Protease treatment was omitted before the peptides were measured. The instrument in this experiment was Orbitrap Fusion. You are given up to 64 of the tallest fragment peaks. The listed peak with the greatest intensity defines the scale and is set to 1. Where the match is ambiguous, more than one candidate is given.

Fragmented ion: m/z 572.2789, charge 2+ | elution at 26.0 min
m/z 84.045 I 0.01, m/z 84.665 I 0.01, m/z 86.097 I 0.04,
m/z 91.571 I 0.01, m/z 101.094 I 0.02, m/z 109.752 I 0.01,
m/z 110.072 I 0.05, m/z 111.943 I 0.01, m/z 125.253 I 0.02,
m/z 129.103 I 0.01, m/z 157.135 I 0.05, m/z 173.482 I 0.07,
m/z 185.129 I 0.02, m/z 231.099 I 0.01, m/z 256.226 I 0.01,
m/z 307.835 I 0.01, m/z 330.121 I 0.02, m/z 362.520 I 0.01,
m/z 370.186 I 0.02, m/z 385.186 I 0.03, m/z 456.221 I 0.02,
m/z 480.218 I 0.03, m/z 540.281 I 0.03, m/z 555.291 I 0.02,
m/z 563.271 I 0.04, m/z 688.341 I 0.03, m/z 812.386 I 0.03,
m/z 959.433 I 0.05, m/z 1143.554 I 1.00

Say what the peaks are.
84.045 = E-H2O immonium, 86.097 = L/I immonium, 110.072 = H immonium, 157.135 = a2, 185.129 = b2, 231.099 = y2-NH3, 385.186 = y3, 456.221 = y4, 480.218 = y8 2+, 540.281 = prec-CH4SO 2+, 555.291 = y5, 563.271 = prec-H2O 2+, 688.341 = b6, 812.386 = y7, 959.433 = y8, 1143.554 = prec

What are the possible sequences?
1. ALM[+15.9949]EQVAHQT | secure

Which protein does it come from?
Hsp90 co-chaperone Cdc37 (CDC37, Q16543), residues 204 to 213.